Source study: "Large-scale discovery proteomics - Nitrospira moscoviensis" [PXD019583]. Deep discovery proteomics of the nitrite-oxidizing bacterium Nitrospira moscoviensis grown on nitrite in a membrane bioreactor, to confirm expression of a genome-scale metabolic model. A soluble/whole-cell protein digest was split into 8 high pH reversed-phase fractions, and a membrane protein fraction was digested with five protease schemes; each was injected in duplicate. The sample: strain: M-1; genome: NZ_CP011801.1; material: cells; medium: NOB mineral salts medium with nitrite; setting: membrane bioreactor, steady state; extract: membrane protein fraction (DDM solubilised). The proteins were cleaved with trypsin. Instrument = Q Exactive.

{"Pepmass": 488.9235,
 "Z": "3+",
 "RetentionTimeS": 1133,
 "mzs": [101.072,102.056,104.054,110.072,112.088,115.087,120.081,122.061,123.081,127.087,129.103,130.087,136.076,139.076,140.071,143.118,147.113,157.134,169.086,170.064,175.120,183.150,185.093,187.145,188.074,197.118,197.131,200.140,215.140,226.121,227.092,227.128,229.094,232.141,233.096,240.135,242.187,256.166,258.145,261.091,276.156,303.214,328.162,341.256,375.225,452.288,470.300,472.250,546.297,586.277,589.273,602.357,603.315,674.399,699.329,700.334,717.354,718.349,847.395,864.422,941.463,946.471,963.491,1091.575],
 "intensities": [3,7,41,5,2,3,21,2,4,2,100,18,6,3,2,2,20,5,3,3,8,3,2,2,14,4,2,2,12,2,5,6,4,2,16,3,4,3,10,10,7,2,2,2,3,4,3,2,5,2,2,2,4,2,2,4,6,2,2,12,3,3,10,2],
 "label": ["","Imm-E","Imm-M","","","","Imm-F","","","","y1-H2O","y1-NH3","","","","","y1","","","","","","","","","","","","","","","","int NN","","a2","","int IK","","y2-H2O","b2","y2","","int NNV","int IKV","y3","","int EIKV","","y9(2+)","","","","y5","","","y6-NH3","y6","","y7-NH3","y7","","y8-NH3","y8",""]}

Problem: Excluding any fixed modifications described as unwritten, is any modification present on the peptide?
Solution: No modifications to list.

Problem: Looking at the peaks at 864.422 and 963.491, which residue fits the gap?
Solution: A residue mass of 99.068, that of valine (V), matches the observed gap of 99.069.

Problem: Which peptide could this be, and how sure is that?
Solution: MEIKVFNNNVEK (0.99)

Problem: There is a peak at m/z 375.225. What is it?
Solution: It is y3 at m/z 375.225: the last 3 residues (VEK), charge 1+.

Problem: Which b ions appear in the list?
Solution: b2.